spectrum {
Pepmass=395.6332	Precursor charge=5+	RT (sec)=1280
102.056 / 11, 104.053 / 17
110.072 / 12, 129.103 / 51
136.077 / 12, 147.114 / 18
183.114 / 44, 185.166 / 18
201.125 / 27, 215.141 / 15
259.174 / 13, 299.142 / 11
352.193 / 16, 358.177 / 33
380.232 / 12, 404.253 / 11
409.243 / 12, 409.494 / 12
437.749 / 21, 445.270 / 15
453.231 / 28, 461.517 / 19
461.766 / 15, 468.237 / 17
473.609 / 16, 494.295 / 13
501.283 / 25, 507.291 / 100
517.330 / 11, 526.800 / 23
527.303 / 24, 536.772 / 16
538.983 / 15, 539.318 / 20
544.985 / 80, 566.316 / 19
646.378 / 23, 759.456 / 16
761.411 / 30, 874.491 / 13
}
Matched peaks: 147.114 = y1 | 404.253 = y3 | 517.330 = y4 | 259.174 = y4^2 | 646.378 = y5 | 761.411 = y6 | 874.491 = y7 | 437.749 = y7^2 | 473.609 = y11^3 | 507.291 = y12^3 | 544.985 = y13^3 | 129.103 = y1-H2O | 215.141 = a2 | 102.056 = imm(E) | 136.077 = imm(Y)
Call: IEVITRPYKLDEIKEK 0.99
Modified residues: none | Elemental formula: C90H152N22O27 | Precursor error: +5.0 ppm | Explained intensity: 47% | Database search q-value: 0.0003 | Protein: Transcriptional regulator (C3Y92_04560, A0A4V0YQJ8) | Precursor neutral mass: 1973.130 Da

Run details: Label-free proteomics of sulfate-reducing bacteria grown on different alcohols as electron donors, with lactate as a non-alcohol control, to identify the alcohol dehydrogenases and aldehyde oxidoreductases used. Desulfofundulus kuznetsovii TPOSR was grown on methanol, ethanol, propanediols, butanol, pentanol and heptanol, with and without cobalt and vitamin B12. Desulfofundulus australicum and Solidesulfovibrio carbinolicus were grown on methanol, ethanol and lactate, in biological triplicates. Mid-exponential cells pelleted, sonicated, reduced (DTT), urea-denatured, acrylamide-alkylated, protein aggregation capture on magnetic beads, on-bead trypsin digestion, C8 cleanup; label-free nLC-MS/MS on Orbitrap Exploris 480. Conditions of this sample: material: cells; genotype: wild type; treatment: electron donor: methanol; dose: 20 mM; medium: sulfate basal medium with cobalt and vitamin B12; time: mid-exponential phase. Digestion of the proteins employed trypsin. Setup: Orbitrap Exploris 480, HCD.